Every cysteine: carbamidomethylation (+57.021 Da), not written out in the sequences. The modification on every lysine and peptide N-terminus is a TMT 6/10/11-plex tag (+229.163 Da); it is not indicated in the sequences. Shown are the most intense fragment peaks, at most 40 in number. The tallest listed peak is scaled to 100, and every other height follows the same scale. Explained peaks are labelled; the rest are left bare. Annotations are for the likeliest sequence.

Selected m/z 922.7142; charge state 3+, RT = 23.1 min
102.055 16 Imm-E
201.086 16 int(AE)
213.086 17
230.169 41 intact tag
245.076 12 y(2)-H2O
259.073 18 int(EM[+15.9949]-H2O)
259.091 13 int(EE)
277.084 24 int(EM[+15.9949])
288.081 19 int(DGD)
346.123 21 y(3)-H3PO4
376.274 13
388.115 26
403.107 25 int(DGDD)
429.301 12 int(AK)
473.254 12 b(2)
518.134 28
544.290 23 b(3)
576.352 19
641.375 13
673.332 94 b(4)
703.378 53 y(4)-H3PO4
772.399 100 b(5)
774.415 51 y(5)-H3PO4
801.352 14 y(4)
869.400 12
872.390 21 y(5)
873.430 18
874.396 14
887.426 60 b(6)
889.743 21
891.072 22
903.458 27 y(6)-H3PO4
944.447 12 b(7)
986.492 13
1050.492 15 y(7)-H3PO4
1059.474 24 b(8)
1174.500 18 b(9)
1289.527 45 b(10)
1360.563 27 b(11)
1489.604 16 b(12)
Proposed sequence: ENAEVDGDDDAEEM[+15.9949]EAKT[+79.9663]ED
Chance of being right: 0.99
Theoretical neutral mass: 2765.1152 Da | Precursor mass error: +2.0 ppm | Matched intensity: 79% | Measured neutral mass: 2765.121 Da | Order not fixed by the main ion series: E1-N2, E13-E15, K17-D20

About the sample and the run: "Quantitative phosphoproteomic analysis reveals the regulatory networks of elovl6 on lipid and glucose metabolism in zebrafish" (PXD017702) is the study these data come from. The sample material stems from Danio rerio. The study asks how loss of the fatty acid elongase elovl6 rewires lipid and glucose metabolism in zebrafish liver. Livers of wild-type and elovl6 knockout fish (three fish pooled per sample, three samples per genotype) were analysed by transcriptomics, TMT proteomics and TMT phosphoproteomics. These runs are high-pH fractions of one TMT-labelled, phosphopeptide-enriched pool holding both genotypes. Sample conditions: material: liver; extract: IMAC phosphopeptide enrichment; tmt mix: wild type and elovl6 knockout livers. Enzyme used for proteolysis: trypsin. Precursors were fragmented using HCD; instrument: Q Exactive Plus.